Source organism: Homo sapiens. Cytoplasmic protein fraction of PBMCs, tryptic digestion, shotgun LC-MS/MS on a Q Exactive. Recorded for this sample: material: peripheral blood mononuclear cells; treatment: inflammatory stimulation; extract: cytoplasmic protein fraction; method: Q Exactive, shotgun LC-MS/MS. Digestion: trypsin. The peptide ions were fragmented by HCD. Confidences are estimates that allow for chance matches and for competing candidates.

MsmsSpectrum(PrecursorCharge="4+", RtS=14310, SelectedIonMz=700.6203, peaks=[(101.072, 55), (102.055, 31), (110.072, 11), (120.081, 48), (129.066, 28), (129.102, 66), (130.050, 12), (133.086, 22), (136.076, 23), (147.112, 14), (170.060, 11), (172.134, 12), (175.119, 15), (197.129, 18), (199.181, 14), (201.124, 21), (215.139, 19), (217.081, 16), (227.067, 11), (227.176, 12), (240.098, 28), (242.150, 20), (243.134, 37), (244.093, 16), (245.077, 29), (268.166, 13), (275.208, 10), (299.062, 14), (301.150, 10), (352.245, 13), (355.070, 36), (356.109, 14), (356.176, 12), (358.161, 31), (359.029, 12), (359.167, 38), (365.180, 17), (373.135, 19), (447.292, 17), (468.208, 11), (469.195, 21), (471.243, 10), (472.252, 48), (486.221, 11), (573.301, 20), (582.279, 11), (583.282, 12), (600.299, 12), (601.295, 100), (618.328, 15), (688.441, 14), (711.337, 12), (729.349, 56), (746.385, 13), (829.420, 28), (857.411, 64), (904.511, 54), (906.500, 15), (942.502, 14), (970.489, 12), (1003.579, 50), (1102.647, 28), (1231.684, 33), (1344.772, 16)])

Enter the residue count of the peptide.
It has 24 residues.

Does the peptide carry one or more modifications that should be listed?
None to report.

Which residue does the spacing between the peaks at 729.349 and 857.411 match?
The distance between the peaks is 128.062, which fits the residue mass of glutamine (Q), 128.059.

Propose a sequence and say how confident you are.
SRDLEQQLQDELLEVVSELQTAKK (confidence 90%)

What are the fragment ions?
147.112 (y1), 275.208 (y2), 447.292 (y4), 688.441 (y6), 904.511 (y8), 1003.579 (y9), 1102.647 (y10), 1231.684 (y11), 1344.772 (y12), 359.167 (b3), 472.252 (b4), 601.295 (b5), 301.150 (b5^2), 729.349 (b6), 365.180 (b6^2), 857.411 (b7), 970.489 (b8), 129.102 (y1-H2O), 583.282 (b5-H2O), 711.337 (b6-H2O), 356.176 (b6-H2O^2), 573.301 (a5), 829.420 (a7), 942.502 (a8), 199.181 (int LL-CO), 215.139 (int LE-CO), 217.081 (int SE), 227.067 (int DE-H2O), 227.176 (int LL), 242.150 (int QL), 243.134 (int LE), 244.093 (int QD), 245.077 (int DE), 358.161 (int DLE), 373.135 (int QDE), 471.243 (int DELL), 486.221 (int DLEQ), 101.072 (Q immonium), 102.055 (E immonium)

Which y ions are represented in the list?
y1, y2, y4, y6, y8, y9, y10, y11 and y12.

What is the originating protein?
Rho GTPase-activating protein 4 (ARHGAP4, P98171), residues 146 to 169.